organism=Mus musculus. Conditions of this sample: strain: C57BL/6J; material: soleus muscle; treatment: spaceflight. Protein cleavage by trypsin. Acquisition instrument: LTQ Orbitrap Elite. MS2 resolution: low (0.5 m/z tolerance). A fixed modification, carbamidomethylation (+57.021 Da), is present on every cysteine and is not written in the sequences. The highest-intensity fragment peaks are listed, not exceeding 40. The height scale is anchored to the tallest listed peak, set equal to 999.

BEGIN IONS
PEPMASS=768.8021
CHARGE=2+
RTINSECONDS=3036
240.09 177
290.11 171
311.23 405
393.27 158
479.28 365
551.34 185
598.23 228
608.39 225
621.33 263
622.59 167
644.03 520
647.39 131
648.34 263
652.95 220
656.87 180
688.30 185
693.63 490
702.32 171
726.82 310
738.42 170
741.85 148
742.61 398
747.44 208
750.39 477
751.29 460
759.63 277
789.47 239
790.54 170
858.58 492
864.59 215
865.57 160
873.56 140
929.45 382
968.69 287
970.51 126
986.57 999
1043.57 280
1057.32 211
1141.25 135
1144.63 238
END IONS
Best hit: CFDKFCANTCVD
Confidence: confident
Molecular formula: C63H93N17O22S3 | Calculated monoisotopic mass: 1535.5843 Da | Precursor mass error: +3.5 ppm | Explained intensity: 29% | Cleavages seen: 6 of 11 | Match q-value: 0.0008 | Source protein: Four and a half LIM domains protein 1 (Fhl1, P97447) | Protein's organism: Mus musculus | Termini: one end was not made by the enzyme | Residues whose order the peaks leave open: C1-K4, F5-C6, V11-D12
Marked peaks: {"y3": 393.27, "b4": 551.34, "y5": 608.39, "b10++": 652.95, "b6": 858.58, "b7": 929.45, "y8": 986.57, "b8": 1043.57, "b9": 1144.63}